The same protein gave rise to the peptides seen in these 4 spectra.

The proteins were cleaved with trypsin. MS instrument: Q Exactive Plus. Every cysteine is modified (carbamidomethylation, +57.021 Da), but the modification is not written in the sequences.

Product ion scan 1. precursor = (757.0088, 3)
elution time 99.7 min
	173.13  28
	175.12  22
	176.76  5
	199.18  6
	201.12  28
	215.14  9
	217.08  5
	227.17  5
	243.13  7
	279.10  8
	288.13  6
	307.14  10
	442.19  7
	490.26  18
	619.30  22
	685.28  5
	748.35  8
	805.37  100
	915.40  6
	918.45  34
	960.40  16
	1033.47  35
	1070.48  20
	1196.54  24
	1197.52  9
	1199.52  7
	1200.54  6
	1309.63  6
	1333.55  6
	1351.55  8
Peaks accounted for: 175.12 -> y1+ | 490.26 -> y4+ | 619.30 -> y5+ | 748.35 -> y6+ | 805.37 -> y7+ | 918.45 -> y8+ | 1033.47 -> y9+ | 1196.54 -> y10+ | 1309.63 -> y11+ | 1070.48 -> y18++ | 217.08 -> b2+ | 960.40 -> b8+ | 442.19 -> b4-H2O+ | 685.28 -> b6-H2O+ | 1333.55 -> b11-H2O+ | 173.13 -> int(SL-CO) | 201.12 -> int(SL) | 215.14 -> int(EL-CO) | 243.13 -> int(EL) | 279.10 -> int(YD)
Hits:
- ESKDENQELYDIGEESLDR (0.99)

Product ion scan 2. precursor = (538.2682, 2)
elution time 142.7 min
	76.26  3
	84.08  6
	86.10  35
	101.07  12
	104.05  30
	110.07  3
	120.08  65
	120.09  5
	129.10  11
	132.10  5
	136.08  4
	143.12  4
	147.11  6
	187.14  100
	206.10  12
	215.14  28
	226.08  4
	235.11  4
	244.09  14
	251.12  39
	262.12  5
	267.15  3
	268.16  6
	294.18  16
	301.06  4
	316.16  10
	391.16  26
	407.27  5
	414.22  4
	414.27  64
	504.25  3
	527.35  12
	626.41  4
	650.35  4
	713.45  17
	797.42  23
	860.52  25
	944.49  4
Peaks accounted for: 147.11 -> y1+ | 294.18 -> y2+ | 407.27 -> y3+ | 650.35 -> y5+ | 797.42 -> y6+ | 944.49 -> y7+ | 129.10 -> y1-H2O+ | 251.12 -> a2+ | 391.16 -> int(FNE) | 504.25 -> int(FNEI) | 84.08 -> imm K-NH3 | 86.10 -> imm L/I | 104.05 -> imm M | 120.08 -> imm F
Hits:
- MFFNEIFK (0.99)

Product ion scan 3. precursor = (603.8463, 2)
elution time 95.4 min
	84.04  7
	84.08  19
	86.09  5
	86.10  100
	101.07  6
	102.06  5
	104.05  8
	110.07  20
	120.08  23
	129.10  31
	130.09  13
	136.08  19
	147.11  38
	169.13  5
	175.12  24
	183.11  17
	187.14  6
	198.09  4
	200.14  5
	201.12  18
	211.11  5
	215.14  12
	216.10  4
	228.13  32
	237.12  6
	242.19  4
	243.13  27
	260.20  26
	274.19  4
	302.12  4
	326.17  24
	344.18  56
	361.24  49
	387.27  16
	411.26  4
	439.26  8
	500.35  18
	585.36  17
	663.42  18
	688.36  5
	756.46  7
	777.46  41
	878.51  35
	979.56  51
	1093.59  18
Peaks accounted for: 175.12 -> y1+ | 274.19 -> y2+ | 387.27 -> y3+ | 500.35 -> y4+ | 663.42 -> y5+ | 777.46 -> y6+ | 878.51 -> y7+ | 979.56 -> y8+ | 1093.59 -> y9+ | 228.13 -> b2+ | 211.11 -> b2-NH3+ | 200.14 -> a2+ | 198.09 -> int(NT-H2O) | 216.10 -> int(NT) | 86.10 -> imm L/I | 136.08 -> imm Y
Hits:
- LNTTNYLLVR (0.99)

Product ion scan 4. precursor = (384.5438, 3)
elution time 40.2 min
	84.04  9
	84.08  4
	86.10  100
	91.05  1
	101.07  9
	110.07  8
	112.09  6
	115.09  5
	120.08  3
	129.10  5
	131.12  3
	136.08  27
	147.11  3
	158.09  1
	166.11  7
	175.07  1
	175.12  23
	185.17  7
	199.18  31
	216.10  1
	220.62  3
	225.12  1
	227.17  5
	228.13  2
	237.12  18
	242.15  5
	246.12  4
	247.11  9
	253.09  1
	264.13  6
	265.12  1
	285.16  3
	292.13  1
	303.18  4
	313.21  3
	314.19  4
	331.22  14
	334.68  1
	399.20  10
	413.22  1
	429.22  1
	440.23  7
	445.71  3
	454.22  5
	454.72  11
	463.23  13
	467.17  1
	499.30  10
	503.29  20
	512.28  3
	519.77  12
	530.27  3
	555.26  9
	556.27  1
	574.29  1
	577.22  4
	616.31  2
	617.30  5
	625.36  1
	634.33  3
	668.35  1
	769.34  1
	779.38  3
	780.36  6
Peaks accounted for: 175.12 -> y1+ | 331.22 -> y2+ | 166.11 -> y2++ | 634.33 -> y5+ | 399.20 -> y6++ | 463.23 -> y7++ | 519.77 -> y8++ | 227.17 -> b2+ | 158.09 -> y1-NH3+ | 313.21 -> y2-H2O+ | 314.19 -> y2-NH3+ | 429.22 -> y3-NH3+ | 530.27 -> y4-NH3+ | 616.31 -> y5-H2O+ | 617.30 -> y5-NH3+ | 779.38 -> y6-H2O+ | 780.36 -> y6-NH3+ | 454.22 -> y7-H2O++ | 454.72 -> y7-NH3++ | 199.18 -> a2+ | 242.15 -> int(LQ) | 264.13 -> int(QY-CO) | 292.13 -> int(QY) | 467.17 -> int(YSTD) | 84.04 -> imm Q-NH3 | 86.10 -> imm L/I | 101.07 -> imm Q | 112.09 -> imm R-NH3 | 136.08 -> imm Y
Hits:
- LLQYSTDRR (0.99)

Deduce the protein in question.
Karyopherin beta, putative (PBANKA_1238800, A0A509ANR0).

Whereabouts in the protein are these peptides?
ESKDENQELYDIGEESLDR (357-375), LNTTNYLLVR (527-536), MFFNEIFK (821-828), LLQYSTDRR (829-837).

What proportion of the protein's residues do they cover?
Coverage = 46/1126 residues = 4%.